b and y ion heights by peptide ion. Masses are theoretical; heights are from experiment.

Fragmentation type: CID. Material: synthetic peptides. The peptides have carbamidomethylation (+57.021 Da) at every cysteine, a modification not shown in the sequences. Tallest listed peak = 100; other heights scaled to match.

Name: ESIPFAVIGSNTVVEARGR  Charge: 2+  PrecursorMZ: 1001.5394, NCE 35
1. 388.242 3 (y3)
2. 427.219 6 (b4)
3. 459.279 27 (y4)
4. 501.278 1 (y9^2+)
5. 544.794 4 (y10^2+)
6. 573.305 6 (y11^2+)
7. 588.321 2 (y5)
8. 629.847 6 (y12^2+)
9. 645.324 4 (b6)
10. 679.381 7 (y13^2+)
11. 687.390 4 (y6)
12. 714.900 8 (y14^2+)
13. 744.393 3 (b7)
14. 786.458 8 (y7)
15. 788.434 2 (y15^2+)
16. 836.960 100 (y16^2+)
17. 857.477 3 (b8)
18. 887.506 13 (y8)
19. 893.502 17 (y17^2+)
20. 914.498 6 (b9)
21. 937.018 54 (y18^2+)
22. 1088.581 8 (y10)
23. 1145.602 16 (y11)
24. 1216.621 6 (b12)
25. 1258.686 13 (y12)
26. 1315.689 2 (b13)
27. 1357.755 7 (y13)
28. 1414.758 2 (b14)
29. 1428.792 4 (y14)
30. 1543.800 3 (b15)
31. 1575.860 1 (y15)
32. 1672.913 4 (y16)
33. 1770.938 4 (b17)
34. 1827.960 4 (b18)

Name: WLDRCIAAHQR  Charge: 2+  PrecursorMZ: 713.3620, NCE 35
1. 300.171 4 (b2)
2. 303.178 5 (y2)
3. 415.198 2 (b3)
4. 428.216 2 (y7^2+)
5. 440.236 10 (y3)
6. 493.747 2 (b8^2+)
7. 506.267 100 (y8^2+)
8. 511.274 14 (y4)
9. 562.277 9 (b9^2+)
10. 563.780 8 (y9^2+)
11. 571.299 17 (b4)
12. 582.311 18 (y5)
13. 620.322 4 (y10^2+)
14. 626.306 27 (b10^2+)
15. 695.395 74 (y6)
16. 731.329 3 (b5)
17. 844.413 6 (b6)
18. 855.425 24 (y7)
19. 915.451 10 (b7)
20. 986.488 20 (b8)
21. 1123.547 16 (b9)
22. 1251.605 23 (b10)

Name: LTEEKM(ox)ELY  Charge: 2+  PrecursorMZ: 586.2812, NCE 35
1. 182.081 28 (y1)
2. 215.139 15 (b2)
3. 295.165 16 (y2)
4. 344.182 2 (b3)
5. 374.681 2 (b6^2+)
6. 424.208 2 (y3)
7. 439.202 18 (b7^2+)
8. 473.224 20 (b4)
9. 479.215 12 (y7^2+)
10. 495.744 100 (b8^2+)
11. 529.739 12 (y8^2+)
12. 571.243 4 (y4)
13. 601.319 3 (b5)
14. 699.338 12 (y5)
15. 748.355 6 (b6)
16. 828.381 17 (y6)
17. 877.397 46 (b7)
18. 957.423 48 (y7)
19. 990.481 89 (b8)
20. 1058.471 5 (y8)

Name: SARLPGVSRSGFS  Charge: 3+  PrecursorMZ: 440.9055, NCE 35
1. 253.118 4 (y2)
2. 263.161 4 (b5^2+)
3. 291.672 7 (b6^2+)
4. 320.656 8 (y6^2+)
5. 341.206 71 (b7^2+)
6. 370.190 12 (y7^2+)
7. 384.722 8 (b8^2+)
8. 397.172 19 (y4)
9. 428.262 5 (b4)
10. 462.772 26 (b9^2+)
11. 506.288 4 (b10^2+)
12. 534.799 25 (b11^2+)
13. 553.273 6 (y5)
14. 582.336 32 (b6)
15. 608.333 100 (b12^2+)
16. 617.339 2 (y12^2+)
17. 640.305 52 (y6)
18. 681.404 8 (b7)
19. 739.373 1 (y7)
20. 796.395 4 (y8)

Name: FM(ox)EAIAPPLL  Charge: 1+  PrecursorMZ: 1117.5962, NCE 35
1. 342.239 3 (y3)
2. 439.292 100 (y4)
3. 510.329 14 (y5)
4. 608.275 2 (b5)
5. 623.413 1 (y6)
6. 679.312 10 (b6)
7. 776.365 3 (b7)
8. 873.417 2 (b8)
9. 986.502 32 (b9)

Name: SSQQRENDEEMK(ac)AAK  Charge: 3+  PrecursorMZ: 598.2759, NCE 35
1. 175.071 3 (b2)
2. 218.150 6 (y2)
3. 230.150 2 (y4^2+)
4. 289.187 14 (y3)
5. 294.148 1 (b5^2+)
6. 295.670 4 (y5^2+)
7. 303.130 3 (b3)
8. 358.670 2 (b6^2+)
9. 360.191 2 (y6^2+)
10. 415.691 13 (b7^2+)
11. 424.713 4 (y7^2+)
12. 431.188 6 (b4)
13. 459.293 26 (y4)
14. 473.205 34 (b8^2+)
15. 482.226 9 (y8^2+)
16. 537.726 28 (b9^2+)
17. 539.248 6 (y9^2+)
18. 590.333 56 (y5)
19. 603.769 1 (y10^2+)
20. 667.768 8 (b11^2+)
21. 681.820 30 (y11^2+)
22. 716.332 10 (b6)
23. 719.376 74 (y6)
24. 745.849 88 (y12^2+)
25. 752.820 14 (b12^2+)
26. 788.339 20 (b13^2+)
27. 809.878 100 (y13^2+)
28. 823.857 16 (b14^2+)
29. 830.375 14 (b7)
30. 848.418 30 (y7)
31. 853.394 7 (y14^2+)
32. 945.402 10 (b8)
33. 963.445 18 (y8)
34. 1074.445 3 (b9)
35. 1077.488 4 (y9)
36. 1203.487 2 (b10)
37. 1206.531 1 (y10)
38. 1334.528 3 (b11)

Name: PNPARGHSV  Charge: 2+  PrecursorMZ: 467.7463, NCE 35
1. 205.118 3 (y2)
2. 212.103 48 (b2)
3. 362.198 18 (y7^2+)
4. 365.691 16 (b7^2+)
5. 380.193 1 (b4)
6. 399.199 3 (y4)
7. 409.207 25 (b8^2+)
8. 419.220 15 (y8^2+)
9. 536.294 3 (b5)
10. 555.300 2 (y5)
11. 626.337 2 (y6)
12. 723.390 100 (y7)
13. 730.374 7 (b7)
14. 837.433 3 (y8)